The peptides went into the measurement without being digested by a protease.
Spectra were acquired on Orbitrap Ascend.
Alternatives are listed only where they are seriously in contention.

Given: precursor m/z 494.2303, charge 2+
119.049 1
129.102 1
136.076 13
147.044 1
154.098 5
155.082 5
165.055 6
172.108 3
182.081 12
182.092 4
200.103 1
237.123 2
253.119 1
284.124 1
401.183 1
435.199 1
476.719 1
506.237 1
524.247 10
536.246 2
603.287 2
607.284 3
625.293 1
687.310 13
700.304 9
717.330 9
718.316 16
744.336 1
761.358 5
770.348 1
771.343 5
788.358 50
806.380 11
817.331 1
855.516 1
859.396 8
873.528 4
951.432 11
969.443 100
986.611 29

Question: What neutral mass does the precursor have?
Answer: 986.446 Da, found by subtracting 1.00728 from the m/z and multiplying the difference by 2.

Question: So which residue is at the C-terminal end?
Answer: Tyrosine (Y)

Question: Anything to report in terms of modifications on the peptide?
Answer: None.

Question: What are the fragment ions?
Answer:
mz,ion
788.358,y6
718.316,b6-NH3
687.310,y5
136.076,Y immonium
182.081,y1
806.380,b7
524.247,y4
717.330,b6-H2O
859.396,y7
182.092,b2-H2O
172.108,a2
536.246,internal TYRD
603.287,b5-NH3
506.237,y4-H2O
200.103,b2
435.199,internal YRD
253.119,y2
284.124,b3-NH3
770.348,y6-H2O

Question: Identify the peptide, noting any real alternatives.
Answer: QATYRDAY (confidence 99%)

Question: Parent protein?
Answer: Proteasome subunit beta type-5 (PSMB5, P28074), residues 221 to 228.

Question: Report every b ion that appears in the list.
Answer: b2 and b7.

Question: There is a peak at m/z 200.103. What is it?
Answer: mz=200.103; ion=b2; description=the first 2 residues (QA), charge 1+